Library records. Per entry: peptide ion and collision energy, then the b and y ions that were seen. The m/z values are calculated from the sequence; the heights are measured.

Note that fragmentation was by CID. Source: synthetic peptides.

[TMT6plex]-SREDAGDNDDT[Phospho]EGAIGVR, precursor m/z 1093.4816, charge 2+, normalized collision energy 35
331.2088 <0.020> "y3", 444.2929 <0.050> "y4", 473.3033 <0.060> "b2", 515.3300 <0.020> "y5"
572.3515 <0.250> "y6", 602.3459 <0.050> "b3", 671.2695 <0.020> "y12^2+", 699.7803 <0.100> "y13^2+"
701.3940 <0.200> "y7", 717.3729 <0.560> "b4", 735.2988 <0.020> "y14^2+", 743.2883 <0.010> "b11^2+"
788.4100 <0.050> "b5", 845.4315 <0.040> "b6", 882.4081 <0.270> "y8", 935.3842 <0.020> "y17^2+"
956.8916 <0.030> "b16^2+", 960.4584 <1.000> "b7", 997.4350 <0.310> "y9", 1006.4258 <0.050> "b17^2+"
1074.5013 <0.050> "b8", 1112.4619 <0.020> "y10", 1189.5283 <0.510> "b9", 1226.5049 <0.430> "y11"
1304.5552 <0.690> "b10", 1341.5319 <0.020> "y12", 1398.5533 <0.040> "y13", 1469.5905 <0.230> "y14"
1485.5692 <0.010> "b11", 1584.6173 <0.020> "y15", 1614.6118 <0.050> "b12", 1742.6704 <0.020> "b14"
1855.7545 <0.020> "b15"

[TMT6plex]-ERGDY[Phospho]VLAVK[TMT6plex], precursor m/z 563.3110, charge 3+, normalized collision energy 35
258.1606 <0.050> "b2^2+", 286.6713 <0.020> "b3^2+", 344.1848 <0.420> "b4^2+", 359.2128 <0.030> "b1"
376.2757 <0.480> "y1", 465.6996 <0.750> "b5^2+", 475.3441 <0.710> "y2", 501.2853 <0.380> "y6^2+"
515.3139 <1.000> "b2", 546.3813 <0.480> "y3", 571.7759 <0.020> "b7^2+", 572.3354 <0.860> "b3"
607.2944 <0.460> "b8^2+", 656.8286 <0.180> "b9^2+", 659.4653 <0.310> "y4", 665.3601 <0.040> "y9^2+"
687.3623 <0.010> "b4", 758.5338 <0.080> "y5", 930.3920 <0.020> "b5", 1001.5634 <0.060> "y6"
1029.4604 <0.050> "b6", 1116.5903 <0.020> "y7", 1142.5444 <0.010> "b7", 1173.6118 <0.010> "y8"
1213.5815 <0.020> "b8"

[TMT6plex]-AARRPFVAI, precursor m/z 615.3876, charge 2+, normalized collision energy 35
203.1390 <0.010> "y2", 301.2073 <0.050> "b1", 302.2074 <0.010> "y3", 342.7270 <0.050> "b4^2+"
351.7185 <0.070> "y6^2+", 372.2444 <0.030> "b2", 449.2758 <0.010> "y4", 464.7876 <0.070> "b6^2+"
465.2876 <0.080> "y8^2+", 514.3218 <0.120> "b7^2+", 528.3455 <0.260> "b3", 546.3286 <0.100> "y5"
549.8403 <1.000> "b8^2+", 684.4467 <0.190> "b4", 702.4297 <0.140> "y6", 858.5308 <0.020> "y7"
929.5679 <0.030> "y8"

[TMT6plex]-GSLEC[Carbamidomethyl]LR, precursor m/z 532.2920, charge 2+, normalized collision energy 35
175.1190 <0.170> "y1", 287.1917 <0.060> "b1", 288.2030 <0.070> "y2", 374.2237 <0.120> "b2"
448.2337 <0.490> "y3", 487.3078 <0.440> "b3", 577.2762 <0.070> "y4", 616.3503 <1.000> "b4"
690.3604 <0.090> "y5", 776.3810 <0.660> "b5", 777.3923 <0.340> "y6", 889.4651 <0.330> "b6"

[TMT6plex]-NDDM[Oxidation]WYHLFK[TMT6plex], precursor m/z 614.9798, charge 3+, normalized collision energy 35
376.2757 <0.192> "y1", 387.2472 <0.234> "y4^2+", 459.2401 <0.085> "b2", 468.7789 <0.043> "y5^2+"
523.3442 <1.000> "y2", 561.8185 <0.021> "y6^2+", 574.2670 <0.255> "b3", 604.2556 <0.277> "b7^2+"
635.3362 <0.234> "y7^2+", 636.4282 <0.681> "y3", 660.7977 <0.383> "b8^2+", 692.8497 <0.106> "y8^2+"
721.3024 <0.149> "b4", 734.3318 <0.085> "b9^2+", 773.4871 <0.277> "y4", 907.3817 <0.192> "b5"
936.5505 <0.021> "y5", 1070.4451 <0.255> "b6"

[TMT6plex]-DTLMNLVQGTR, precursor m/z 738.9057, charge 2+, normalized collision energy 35
276.1666 <0.028> "y2", 333.1881 <0.139> "y3", 345.1971 <0.736> "b1", 446.2448 <0.417> "b2"
461.2467 <0.250> "y4", 516.2869 <0.042> "y9^2+", 559.3289 <0.583> "b3", 560.3151 <0.389> "y5"
673.3992 <0.278> "y6", 690.3694 <0.458> "b4", 787.4421 <0.486> "y7", 804.4123 <0.722> "b5"
917.4964 <0.875> "b6", 918.4825 <1.000> "y8", 1016.5648 <0.889> "b7", 1031.5667 <0.403> "y9"
1132.6143 <0.847> "y10", 1144.6234 <0.417> "b8", 1201.6448 <0.083> "b9", 1302.6925 <0.250> "b10"

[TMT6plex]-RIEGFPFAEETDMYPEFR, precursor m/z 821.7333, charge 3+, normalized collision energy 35
274.6450 <0.010> "y4^2+", 314.7026 <0.050> "b3^2+", 322.1874 <0.390> "y2", 343.2133 <0.080> "b4^2+"
386.2713 <0.040> "b1", 416.7476 <0.100> "b5^2+", 421.6969 <0.020> "y6^2+", 451.2299 <0.050> "y3"
465.2740 <0.280> "b6^2+", 479.2104 <0.020> "y7^2+", 499.3554 <0.110> "b2", 529.7342 <0.030> "y8^2+"
538.8082 <0.280> "b7^2+", 548.2827 <0.560> "y4", 574.3267 <0.560> "b8^2+", 594.2555 <0.020> "y9^2+"
628.3979 <0.120> "b3", 638.8480 <1.000> "b9^2+", 658.7768 <0.060> "y10^2+", 685.4194 <0.100> "b4"
694.2953 <0.120> "y11^2+", 703.3693 <0.990> "b10^2+", 711.3461 <0.430> "y5", 753.8931 <0.290> "b11^2+"
767.8296 <0.070> "y12^2+", 811.4066 <0.760> "b12^2+", 832.4879 <0.370> "b5", 842.3865 <0.720> "y6"
876.9269 <0.630> "b13^2+", 889.8901 <0.040> "y14^2+", 918.4009 <0.040> "y15^2+", 929.5406 <0.040> "b6"
957.4135 <0.500> "y7", 958.4585 <0.940> "b14^2+", 982.9222 <0.030> "y16^2+", 1006.9849 <0.050> "b15^2+"
1039.4642 <0.030> "y17^2+", 1058.4612 <0.630> "y8", 1071.5062 <0.760> "b16^2+", 1076.6090 <0.150> "b7"
1145.0404 <0.100> "b17^2+", 1147.6461 <0.150> "b8", 1187.5038 <0.340> "y9", 1276.6887 <0.080> "b9"
1316.5464 <0.140> "y10", 1387.5835 <0.110> "y11", 1405.7313 <0.030> "b10", 1534.6519 <0.030> "y12"
1621.8059 <0.020> "b12", 1631.7046 <0.030> "y13", 1752.8464 <0.020> "b13", 1835.7946 <0.020> "y15"
1915.9098 <0.010> "b14"

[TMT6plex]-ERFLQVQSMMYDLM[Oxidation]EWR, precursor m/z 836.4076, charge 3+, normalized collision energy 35
361.1983 <0.214> "y2", 452.2661 <0.071> "b5^2+", 490.2408 <0.071> "y3", 501.8003 <0.071> "b6^2+"
565.8296 <0.214> "b7^2+", 609.3456 <0.214> "b8^2+", 637.2762 <0.071> "y4", 645.7694 <0.143> "y9^2+"
674.8658 <0.428> "b9^2+", 689.2855 <0.071> "y10^2+", 740.3861 <0.428> "b10^2+", 750.3604 <0.357> "y5"
775.4664 <0.143> "b4", 802.8489 <0.286> "y12^2+", 821.9178 <0.500> "b11^2+", 865.3873 <0.143> "y6"
879.4313 <1.000> "b12^2+", 935.9733 <0.214> "b13^2+", 1002.5934 <0.143> "b6", 1009.4910 <0.071> "b14^2+"
1028.4506 <0.143> "y7", 1074.0123 <0.357> "b15^2+", 1075.0050 <0.214> "y16^2+", 1130.6520 <0.143> "b7"
1159.4911 <0.143> "y8", 1167.0519 <0.143> "b16^2+"

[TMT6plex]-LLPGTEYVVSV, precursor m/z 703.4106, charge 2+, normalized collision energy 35
304.1867 <0.043> "y3", 343.2543 <1.000> "b1", 456.3383 <0.685> "b2", 553.3911 <0.029> "b3"
566.3184 <0.043> "y5", 840.5028 <0.043> "b6", 950.4829 <0.057> "y9", 1003.5662 <0.071> "b7"
1063.5670 <0.029> "y10", 1102.6345 <0.157> "b8", 1201.7030 <0.057> "b9"

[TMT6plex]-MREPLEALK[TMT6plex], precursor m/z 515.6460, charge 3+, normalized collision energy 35
245.1835 <0.050> "y2^2+", 259.1595 <0.180> "b2^2+", 280.7021 <0.010> "y3^2+", 323.6808 <0.320> "b3^2+"
361.2107 <0.050> "b1", 372.2072 <0.050> "b4^2+", 376.2757 <0.570> "y1", 428.7492 <0.220> "b5^2+"
450.2918 <0.020> "y6^2+", 489.3598 <0.440> "y2", 493.2705 <1.000> "b6^2+", 528.7891 <0.230> "b7^2+"
560.3969 <0.730> "y3", 585.3311 <0.200> "b8^2+", 592.8636 <0.030> "y8^2+", 646.3544 <0.030> "b3"
689.4395 <0.230> "y4", 802.5236 <0.030> "y5", 856.4912 <0.050> "b5", 899.5764 <0.200> "y6"
985.5338 <0.030> "b6", 1056.5709 <0.020> "b7", 1169.6550 <0.020> "b8"

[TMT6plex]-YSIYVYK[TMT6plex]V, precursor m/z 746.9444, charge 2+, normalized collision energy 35
393.2336 <0.240> "b1", 450.7733 <0.020> "y5^2+", 475.3441 <0.220> "y2", 480.2656 <0.320> "b2"
507.3153 <0.020> "y6^2+", 593.3496 <0.380> "b3", 638.4075 <0.470> "y3", 688.4049 <1.000> "b7^2+"
737.4759 <0.380> "y4", 756.4130 <0.290> "b4", 855.4814 <0.370> "b5", 900.5392 <0.600> "y5"
1013.6233 <0.160> "y6", 1018.5447 <0.150> "b6", 1100.6553 <0.410> "y7"

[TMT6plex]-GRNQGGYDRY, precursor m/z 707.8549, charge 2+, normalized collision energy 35
338.1823 <0.400> "y2", 365.6614 <0.020> "y6^2+", 400.2223 <0.020> "b6^2+", 443.2928 <0.060> "b2"
453.2092 <0.020> "y3", 481.7539 <0.010> "b7^2+", 539.2674 <0.220> "b8^2+", 557.3357 <0.070> "b3"
564.7627 <0.040> "y9^2+", 616.2725 <0.060> "y4", 617.3179 <1.000> "b9^2+", 673.2940 <0.080> "y5"
685.3943 <0.190> "b4", 730.3155 <0.030> "y6", 858.3741 <0.030> "y7", 962.5005 <0.020> "b7"
972.4170 <0.060> "y8", 1077.5275 <0.540> "b8"

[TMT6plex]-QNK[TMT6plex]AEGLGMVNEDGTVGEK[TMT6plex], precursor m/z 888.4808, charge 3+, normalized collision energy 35
331.2077 <0.010> "y4^2+", 358.2288 <0.040> "b1", 376.2757 <0.150> "y1", 415.2684 <0.030> "b3^2+"
450.7870 <0.060> "b4^2+", 472.2717 <0.030> "b2", 505.3183 <0.060> "y2", 515.3083 <0.200> "b5^2+"
532.2771 <0.020> "y8^2+", 543.8190 <0.160> "b6^2+", 562.3398 <0.460> "y3", 589.2985 <0.020> "y9^2+"
600.3611 <0.190> "b7^2+", 628.8718 <0.390> "b8^2+", 661.4082 <0.210> "y4", 694.3920 <0.550> "b9^2+"
732.8637 <0.030> "y12^2+", 743.9263 <0.550> "b10^2+", 762.4559 <0.130> "y5", 789.4058 <0.020> "y13^2+"
800.9477 <0.200> "b11^2+", 817.9165 <0.050> "y14^2+", 819.4774 <0.580> "y6", 829.5296 <0.050> "b3"
865.4690 <0.300> "b12^2+", 900.5667 <0.040> "b4", 917.9564 <0.040> "y16^2+", 922.9825 <1.000> "b13^2+"
934.5043 <0.170> "y7", 951.4932 <0.120> "b14^2+", 1002.0170 <0.290> "b15^2+", 1029.6094 <0.120> "b5"
1051.5513 <0.240> "b16^2+", 1063.5469 <0.100> "y8", 1080.0620 <0.040> "b17^2+", 1086.6307 <0.040> "b6"
1144.5833 <0.170> "b18^2+", 1153.6068 <0.070> "y18^2+", 1177.5898 <0.240> "y9", 1199.7148 <0.070> "b7"
1256.7363 <0.090> "b8", 1276.6582 <0.070> "y10", 1387.7767 <0.040> "b9", 1407.6987 <0.020> "y11"
1464.7202 <0.060> "y12", 1486.8452 <0.020> "b10", 1600.8882 <0.010> "b11", 1634.8257 <0.040> "y14"